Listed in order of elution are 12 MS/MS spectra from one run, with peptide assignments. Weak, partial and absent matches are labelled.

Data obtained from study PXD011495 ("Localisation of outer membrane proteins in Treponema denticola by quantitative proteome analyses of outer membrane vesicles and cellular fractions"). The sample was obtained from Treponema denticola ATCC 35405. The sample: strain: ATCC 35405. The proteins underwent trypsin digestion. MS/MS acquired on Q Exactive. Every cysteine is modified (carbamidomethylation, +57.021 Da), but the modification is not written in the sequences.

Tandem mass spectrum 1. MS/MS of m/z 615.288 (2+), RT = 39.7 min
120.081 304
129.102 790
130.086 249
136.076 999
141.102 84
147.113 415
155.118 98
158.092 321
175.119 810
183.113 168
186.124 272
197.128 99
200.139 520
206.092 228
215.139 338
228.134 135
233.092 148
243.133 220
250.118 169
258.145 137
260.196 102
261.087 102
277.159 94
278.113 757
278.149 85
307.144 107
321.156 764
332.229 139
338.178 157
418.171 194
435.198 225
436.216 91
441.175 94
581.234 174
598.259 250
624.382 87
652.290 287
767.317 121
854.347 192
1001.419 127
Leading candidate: NLFSN(+0.98)SESSSR with an M+1 precursor
Match probability: 0.60
Explained peaks:
y1 175.119
y4 436.216
y6 652.290
y7 767.317
y8 854.347
y9 1001.419
b2 228.134
y1-NH3 158.092
a2 200.139
imm F 120.081

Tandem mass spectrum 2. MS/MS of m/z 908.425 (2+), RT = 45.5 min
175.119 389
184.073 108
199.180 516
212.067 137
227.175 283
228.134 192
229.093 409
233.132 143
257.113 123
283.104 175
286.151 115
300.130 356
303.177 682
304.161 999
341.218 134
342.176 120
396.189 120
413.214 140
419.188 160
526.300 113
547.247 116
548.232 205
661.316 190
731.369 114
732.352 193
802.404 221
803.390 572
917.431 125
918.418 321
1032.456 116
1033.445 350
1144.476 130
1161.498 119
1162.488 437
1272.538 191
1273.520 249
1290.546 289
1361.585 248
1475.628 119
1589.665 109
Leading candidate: ILNNAQEDDAAIEDQ(+0.98)R
Match probability: 0.95
Stretches of unproven order: none
Explained peaks:
y1 175.119
y2 304.161
y3 419.188
y4 548.232
y5 661.316
y6 732.352
y7 803.390
y8 918.418
y9 1033.445
y10 1162.488
y11 1290.546
y12 1361.585
y13 1475.628
y14 1589.665
b2 227.175
b3 341.218
b5 526.300
y2-H2O 286.151
y10-H2O 1144.476
y11-H2O 1272.538
y11-NH3 1273.520
a2 199.180
LN internal 228.134
NN internal 229.093
NNA internal 300.130
LNN internal 342.176
LNNA internal 413.214

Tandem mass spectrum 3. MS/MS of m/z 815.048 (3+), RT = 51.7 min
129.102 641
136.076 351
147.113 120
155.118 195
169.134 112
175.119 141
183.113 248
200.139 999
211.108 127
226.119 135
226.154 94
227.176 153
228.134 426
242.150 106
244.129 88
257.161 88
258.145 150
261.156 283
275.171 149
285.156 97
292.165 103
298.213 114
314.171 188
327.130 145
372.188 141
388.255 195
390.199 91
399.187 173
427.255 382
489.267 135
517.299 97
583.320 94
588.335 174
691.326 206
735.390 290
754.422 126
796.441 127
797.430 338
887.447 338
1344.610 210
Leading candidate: NLGTYNGSYKPDNMPVSDVENK with an M+1 precursor
Match probability: 0.90
Stretches of unproven order: N1-L2, T4-K10, P11-M14, P15-V16, S17-D18
Explained peaks:
y1 147.113
y2 261.156
y3 390.199
y4 489.267
y6 691.326
y8 887.447
y12 1344.610
b2 228.134
b3 285.156
y1-H2O 129.102
y2-NH3 244.129
y3-H2O 372.188
b2-NH3 211.108
a2 200.139
a3 257.161
KP internal 226.154
YK internal 292.165
PDN internal 327.130
PVSD internal 399.187
imm Y 136.076

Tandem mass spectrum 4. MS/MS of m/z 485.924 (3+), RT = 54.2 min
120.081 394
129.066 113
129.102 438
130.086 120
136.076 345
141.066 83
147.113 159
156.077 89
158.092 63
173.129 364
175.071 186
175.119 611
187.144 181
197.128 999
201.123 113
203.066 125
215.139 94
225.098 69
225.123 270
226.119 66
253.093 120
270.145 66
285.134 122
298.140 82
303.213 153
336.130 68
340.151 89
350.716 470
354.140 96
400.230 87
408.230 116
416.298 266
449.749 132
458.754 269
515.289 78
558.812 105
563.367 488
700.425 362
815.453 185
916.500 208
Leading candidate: ELD(-18.01)SLTDHFIKR
Match probability: 0.70
Close rivals: E(-18.01)LDSLTDHFIKR - 0.15
Explained peaks (best match):
y1 175.119
y2 303.213
y3 416.298
y4 563.367
y5 700.425
y5²⁺ 350.716
y6 815.453
y6²⁺ 408.230
y7 916.500
y7²⁺ 458.754
y9²⁺ 558.812
b3 340.151
y1-NH3 158.092
y7-H2O²⁺ 449.749
b2-H2O 225.123
a2 215.139
SL-CO internal 173.129
SL internal 201.123
DH-CO internal 225.098
DH internal 253.093
HF internal 285.134
LD(-18.01)S internal 298.140
TDH-H2O internal 336.130
TDH internal 354.140
imm F 120.081

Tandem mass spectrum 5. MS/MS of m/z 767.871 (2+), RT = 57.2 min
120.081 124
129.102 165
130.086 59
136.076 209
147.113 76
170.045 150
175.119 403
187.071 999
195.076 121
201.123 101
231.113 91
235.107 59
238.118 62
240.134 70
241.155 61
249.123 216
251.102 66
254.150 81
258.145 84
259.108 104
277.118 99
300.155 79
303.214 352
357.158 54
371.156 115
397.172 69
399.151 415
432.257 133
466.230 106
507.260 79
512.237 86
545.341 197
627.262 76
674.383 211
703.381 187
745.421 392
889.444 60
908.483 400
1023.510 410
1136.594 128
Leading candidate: ET(-18.01)GELDYAEIEKR
Match probability: 0.65
Close rivals: E(-18.01)TGELDYAEIEKR - 0.25
Explained peaks (best match):
y1 175.119
y2 303.214
y3 432.257
y4 545.341
y5 674.383
y6 745.421
y7 908.483
y8 1023.510
y9 1136.594
b4 399.151
b5 512.237
b6 627.262
b2-H2O 195.076
a4 371.156
GE internal 187.071
YA internal 235.107
EK-H2O internal 240.134
EK internal 258.145
GEL internal 300.155
imm Y 136.076

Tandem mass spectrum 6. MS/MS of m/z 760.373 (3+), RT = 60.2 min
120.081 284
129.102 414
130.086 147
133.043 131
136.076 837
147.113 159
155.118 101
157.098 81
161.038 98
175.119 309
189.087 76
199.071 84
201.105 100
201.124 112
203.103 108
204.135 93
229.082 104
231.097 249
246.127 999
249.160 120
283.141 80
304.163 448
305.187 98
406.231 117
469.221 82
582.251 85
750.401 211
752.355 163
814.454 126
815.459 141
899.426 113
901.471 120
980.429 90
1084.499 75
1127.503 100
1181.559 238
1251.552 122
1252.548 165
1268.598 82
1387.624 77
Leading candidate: DTALRYDEETGYLGTSVTTGK with an M+2 precursor
Match probability: 0.90
Stretches of unproven order: D1-G11, Y12-L13, G14-V17
Explained peaks:
y1 147.113
y2 204.135
y4 406.231
y8 750.401
b11 1251.552
y1-H2O 129.102
y1-NH3 130.086
b2-H2O 199.071
a2 189.087
imm Y 136.076
b11 13C 1252.548

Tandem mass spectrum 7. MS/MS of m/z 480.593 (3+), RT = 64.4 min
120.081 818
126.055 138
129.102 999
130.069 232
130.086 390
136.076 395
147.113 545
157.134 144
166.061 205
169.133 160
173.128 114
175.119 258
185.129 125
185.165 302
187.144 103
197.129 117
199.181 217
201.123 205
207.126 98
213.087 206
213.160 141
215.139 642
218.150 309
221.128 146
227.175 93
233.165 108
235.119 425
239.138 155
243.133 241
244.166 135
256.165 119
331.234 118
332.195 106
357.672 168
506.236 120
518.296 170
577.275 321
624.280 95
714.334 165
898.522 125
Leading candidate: IEPHM(+15.99)EIIELAK with an M+1 precursor
Match probability: 0.80
Explained peaks:
y1 147.113
y2 218.150
y3 331.234
b2 243.133
b5 624.280
y1-H2O 129.102
y1-NH3 130.086
y2-NH3 201.123
y8-CH4SO 898.522
a2 215.139

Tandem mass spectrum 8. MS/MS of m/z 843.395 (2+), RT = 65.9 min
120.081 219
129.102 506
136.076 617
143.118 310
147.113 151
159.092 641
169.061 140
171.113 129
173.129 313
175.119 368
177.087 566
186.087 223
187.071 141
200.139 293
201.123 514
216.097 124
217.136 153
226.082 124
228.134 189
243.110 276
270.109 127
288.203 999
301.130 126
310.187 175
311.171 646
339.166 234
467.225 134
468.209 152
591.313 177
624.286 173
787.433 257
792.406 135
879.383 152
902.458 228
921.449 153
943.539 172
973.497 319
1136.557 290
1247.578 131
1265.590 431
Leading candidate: QGGIEYADM(+15.99)LSTDLR with an M+1 precursor
Match probability: 0.75
Explained peaks:
y1 175.119
y2 288.203
y5 591.313
b2 186.087
b3 243.110
y7-CH4SO 787.433
y8-CH4SO 902.458
y9-CH4SO 973.497
y10-CH4SO 1136.557
b2-NH3 169.061
b3-NH3 226.082
b4-NH3 339.166
b5-H2O 467.225
b5-NH3 468.209
GGI internal 228.134
imm Y 136.076

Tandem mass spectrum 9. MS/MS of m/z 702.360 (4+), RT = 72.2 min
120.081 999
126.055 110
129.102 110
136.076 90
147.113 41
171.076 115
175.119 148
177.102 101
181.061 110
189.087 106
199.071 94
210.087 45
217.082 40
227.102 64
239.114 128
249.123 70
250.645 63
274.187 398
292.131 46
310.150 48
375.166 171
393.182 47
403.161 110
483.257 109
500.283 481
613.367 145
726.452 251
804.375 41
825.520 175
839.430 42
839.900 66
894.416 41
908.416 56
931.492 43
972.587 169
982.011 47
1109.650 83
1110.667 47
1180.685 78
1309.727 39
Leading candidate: ESGFIATHTAIACHEAHFVLIPEVR with an M+1 precursor
Match probability: 0.99
Stretches of unproven order: E1-S2, G3-H8, A10-I11, A12-H14, P22-E23
Explained peaks:
y1 175.119
y2 274.187
y4 500.283
y4²⁺ 250.645
y5 613.367
y6 726.452
y7 825.520
y8 972.587
y9 1109.650
y10 1180.685
y11 1309.727
y14²⁺ 839.430
y16²⁺ 931.492
y17²⁺ 982.011
b2 217.082
y4-NH3 483.257
b2-H2O 199.071
b4-H2O 403.161
b15-H2O²⁺ 804.375
b17-H2O²⁺ 908.416
a2 189.087
PE internal 227.102
TH internal 239.114
SGF internal 292.131
ATH internal 310.150
imm F 120.081

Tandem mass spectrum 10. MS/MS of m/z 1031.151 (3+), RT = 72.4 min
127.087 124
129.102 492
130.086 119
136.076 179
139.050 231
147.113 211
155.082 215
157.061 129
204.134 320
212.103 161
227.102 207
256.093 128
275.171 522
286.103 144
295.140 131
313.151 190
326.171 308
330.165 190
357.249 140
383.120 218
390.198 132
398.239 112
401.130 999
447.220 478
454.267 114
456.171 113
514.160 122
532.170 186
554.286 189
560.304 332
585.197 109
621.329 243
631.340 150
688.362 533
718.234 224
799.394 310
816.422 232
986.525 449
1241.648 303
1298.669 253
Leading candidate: no reliable match

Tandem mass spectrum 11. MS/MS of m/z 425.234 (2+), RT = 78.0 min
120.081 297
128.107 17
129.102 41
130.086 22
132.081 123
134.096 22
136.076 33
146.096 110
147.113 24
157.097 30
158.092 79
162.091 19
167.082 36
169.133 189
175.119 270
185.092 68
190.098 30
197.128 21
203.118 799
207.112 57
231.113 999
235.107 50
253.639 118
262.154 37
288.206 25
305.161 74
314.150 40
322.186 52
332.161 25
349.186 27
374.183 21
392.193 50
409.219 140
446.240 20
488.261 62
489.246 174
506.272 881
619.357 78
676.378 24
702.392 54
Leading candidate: (+26.02)-FGIPSFR
Match probability: 0.85
Stretches of unproven order: none
Explained peaks:
y1 175.119
y2 322.186
y3 409.219
y4 506.272
y4²⁺ 253.639
y5 619.357
y6 676.378
b2 231.113
y1-NH3 158.092
y2-NH3 305.161
y3-NH3 392.193
y4-H2O 488.261
y4-NH3 489.246
a1 146.096
a2 203.118
PS-CO internal 157.097
PS-H2O internal 167.082
PS internal 185.092
SF-CO internal 207.112
SF internal 235.107
PSF-H2O internal 314.150
PSF internal 332.161
imm F 120.081

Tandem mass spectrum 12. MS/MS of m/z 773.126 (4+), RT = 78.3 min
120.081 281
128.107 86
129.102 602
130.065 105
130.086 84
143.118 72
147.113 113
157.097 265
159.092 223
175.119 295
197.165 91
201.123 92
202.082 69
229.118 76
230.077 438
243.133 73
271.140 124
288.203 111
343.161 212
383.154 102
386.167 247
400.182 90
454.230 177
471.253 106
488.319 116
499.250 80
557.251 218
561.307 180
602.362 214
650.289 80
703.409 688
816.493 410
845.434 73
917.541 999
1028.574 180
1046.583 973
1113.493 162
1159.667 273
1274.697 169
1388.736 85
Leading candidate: DALHREFEDWVAVFGEQNVFHPSMVK with an M+2 precursor
Match probability: 0.60
Explained peaks:
y1 147.113
y5 561.307
y7 845.434
b9 1113.493
b9²⁺ 557.251
b10²⁺ 650.289
y1-H2O 129.102
y1-NH3 130.086
imm F 120.081
imm W 159.092